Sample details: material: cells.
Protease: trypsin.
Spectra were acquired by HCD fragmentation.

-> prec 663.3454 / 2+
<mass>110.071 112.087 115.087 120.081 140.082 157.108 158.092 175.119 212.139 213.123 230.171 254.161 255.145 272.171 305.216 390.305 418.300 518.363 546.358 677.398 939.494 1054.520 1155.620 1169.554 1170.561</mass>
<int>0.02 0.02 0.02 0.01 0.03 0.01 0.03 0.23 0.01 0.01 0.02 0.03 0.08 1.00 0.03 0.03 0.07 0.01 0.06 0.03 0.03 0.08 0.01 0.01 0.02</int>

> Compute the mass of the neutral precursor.
1324.676 Da = 2 × (m/z − 1.00728).

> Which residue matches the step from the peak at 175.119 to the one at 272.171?
The step is 97.052; proline (P) has residue mass 97.053 and matches it.

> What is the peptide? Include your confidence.
  [TMTpro]-LQMFDDPR (prob. 0.99)

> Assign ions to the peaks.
{"272.171": "y2", "175.119": "y1", "1054.520": "b6", "255.145": "y2-NH3", "418.300": "b1", "546.358": "b2", "254.161": "y2-H2O", "390.305": "a1", "305.216": "whole tag", "677.398": "b3", "158.092": "y1-NH3", "939.494": "b5", "112.087": "immonium R-NH3", "120.081": "immonium F", "157.108": "y1-H2O", "518.363": "a2"}

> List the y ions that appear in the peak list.
y1 and y2.